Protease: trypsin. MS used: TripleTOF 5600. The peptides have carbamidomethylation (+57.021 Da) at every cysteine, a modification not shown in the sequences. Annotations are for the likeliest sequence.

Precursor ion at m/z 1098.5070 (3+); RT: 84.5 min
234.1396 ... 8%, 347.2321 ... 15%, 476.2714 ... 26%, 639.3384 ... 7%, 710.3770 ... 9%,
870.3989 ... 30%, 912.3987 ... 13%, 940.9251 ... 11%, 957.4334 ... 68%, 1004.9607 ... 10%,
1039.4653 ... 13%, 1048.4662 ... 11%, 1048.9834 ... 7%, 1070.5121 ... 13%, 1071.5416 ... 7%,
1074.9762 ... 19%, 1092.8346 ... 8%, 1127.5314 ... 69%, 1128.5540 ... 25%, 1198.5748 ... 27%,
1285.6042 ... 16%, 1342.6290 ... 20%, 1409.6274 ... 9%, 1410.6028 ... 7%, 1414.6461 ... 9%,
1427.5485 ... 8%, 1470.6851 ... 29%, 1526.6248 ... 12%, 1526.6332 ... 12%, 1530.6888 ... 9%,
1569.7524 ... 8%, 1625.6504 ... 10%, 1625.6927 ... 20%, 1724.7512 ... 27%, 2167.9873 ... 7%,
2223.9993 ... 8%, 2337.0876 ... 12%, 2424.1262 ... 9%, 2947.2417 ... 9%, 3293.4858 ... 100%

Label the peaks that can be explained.
347.2321 is y3 | 476.2714 is y4 | 639.3384 is y5 | 710.3770 is y6 | 870.3989 is y7 | 912.3987 is b16²⁺ | 940.9251 is b17²⁺ | 957.4334 is y8 | 1004.9607 is b19²⁺ | 1039.4653 is b20-H2O²⁺ | 1048.4662 is b20²⁺ | 1070.5121 is y9 | 1074.9762 is b21-H2O²⁺ | 1092.8346 is precursor-NH3³⁺ | 1127.5314 is y10 | 1198.5748 is y11 | 1285.6042 is y12 | 1342.6290 is y13 | 1409.6274 is b27²⁺ | 1427.5485 is b12 | 1470.6851 is y15 | 1526.6248 is b13 | 1530.6888 is b29²⁺ | 1569.7524 is y16 | 1625.6927 is b14 | 1724.7512 is b15 | 2223.9993 is b22 | 2337.0876 is b23 | 2424.1262 is b24 | 2947.2417 is b28 | 3293.4858 is precursor

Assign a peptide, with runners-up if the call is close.
YM[+15.9949]TDM[+15.9949]ITHADTDVVVVGAGSAGLSCAYELSK, almost certain, 99%

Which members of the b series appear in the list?
b12, b13, b14, b15, b16, b17, b19, b20, b22, b23, b24, b27, b28 and b29.